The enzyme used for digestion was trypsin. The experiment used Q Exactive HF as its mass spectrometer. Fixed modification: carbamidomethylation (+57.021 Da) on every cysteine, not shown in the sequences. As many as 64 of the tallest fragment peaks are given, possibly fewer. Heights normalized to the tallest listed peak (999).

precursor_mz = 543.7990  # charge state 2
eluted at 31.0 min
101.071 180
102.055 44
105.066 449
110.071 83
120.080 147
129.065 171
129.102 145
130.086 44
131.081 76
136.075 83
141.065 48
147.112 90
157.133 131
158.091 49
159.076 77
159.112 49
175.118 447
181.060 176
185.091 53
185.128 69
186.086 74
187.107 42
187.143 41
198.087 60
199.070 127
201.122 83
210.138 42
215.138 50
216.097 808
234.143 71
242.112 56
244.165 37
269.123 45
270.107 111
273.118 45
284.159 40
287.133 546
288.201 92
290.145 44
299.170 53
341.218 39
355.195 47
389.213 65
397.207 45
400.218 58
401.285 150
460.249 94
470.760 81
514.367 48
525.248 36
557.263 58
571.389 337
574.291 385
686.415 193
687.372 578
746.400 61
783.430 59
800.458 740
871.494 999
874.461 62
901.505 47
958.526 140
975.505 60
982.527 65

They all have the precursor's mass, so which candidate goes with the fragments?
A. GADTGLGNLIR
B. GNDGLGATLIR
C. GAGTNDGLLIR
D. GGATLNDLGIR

Answer: C (GAGTNDGLLIR). Count of matched b and y ions: 5 for A, 3 for B, 12 for C and 8 for D.

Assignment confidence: near certain, 99%
Fragment annotation:
- 101.071: a2
- 129.065: b2
- 158.091: a3
- 175.118: y1
- 186.086: b3
- 269.123: b4-H2O
- 273.118: int GTN
- 287.133: b4
- 288.201: y2
- 401.285: y3
- 470.760: y9-H2O²⁺
- 514.367: y4
- 571.389: y5
- 686.415: y6
- 783.430: y7-NH3
- 800.458: y7
- 901.505: y8
- 958.526: y9